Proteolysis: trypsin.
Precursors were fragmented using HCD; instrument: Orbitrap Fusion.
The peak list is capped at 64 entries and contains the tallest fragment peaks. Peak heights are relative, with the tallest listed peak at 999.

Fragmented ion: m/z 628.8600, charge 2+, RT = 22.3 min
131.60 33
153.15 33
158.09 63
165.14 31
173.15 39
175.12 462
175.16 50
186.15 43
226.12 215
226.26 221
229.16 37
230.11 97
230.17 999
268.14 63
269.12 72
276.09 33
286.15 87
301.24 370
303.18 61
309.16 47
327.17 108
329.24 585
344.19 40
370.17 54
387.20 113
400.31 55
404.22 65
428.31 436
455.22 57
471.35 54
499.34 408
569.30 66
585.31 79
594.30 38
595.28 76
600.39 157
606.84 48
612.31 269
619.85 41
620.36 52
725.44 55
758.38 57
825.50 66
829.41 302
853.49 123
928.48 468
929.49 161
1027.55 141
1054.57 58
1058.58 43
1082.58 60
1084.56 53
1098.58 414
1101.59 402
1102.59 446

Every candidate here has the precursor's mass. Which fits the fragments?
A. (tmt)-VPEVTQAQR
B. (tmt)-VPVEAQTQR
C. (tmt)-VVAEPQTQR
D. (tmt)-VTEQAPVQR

Answer: C

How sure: 99%
Matched peaks: y1-NH3 = 158.09, y1 = 175.12, internal PQ = 226.12, internal QT = 230.11, intact tag = 230.17, y2-NH3 = 286.15, a1 = 301.24, y2 = 303.18, internal PQT-H2O = 309.16, internal PQT = 327.17, b1 = 329.24, y3-NH3 = 387.20, a2 = 400.31, y3 = 404.22, b2 = 428.31, internal PQTQ = 455.22, a3 = 471.35, b3 = 499.34, y5-NH3 = 612.31, precursor-H2O^2+ = 619.85, precursor-H2O^2+ isotope = 620.36, b5 = 725.44, y6 = 758.38, a6 = 825.50, y7 = 829.41, b6 = 853.49, y8 = 928.48, b8 = 1082.58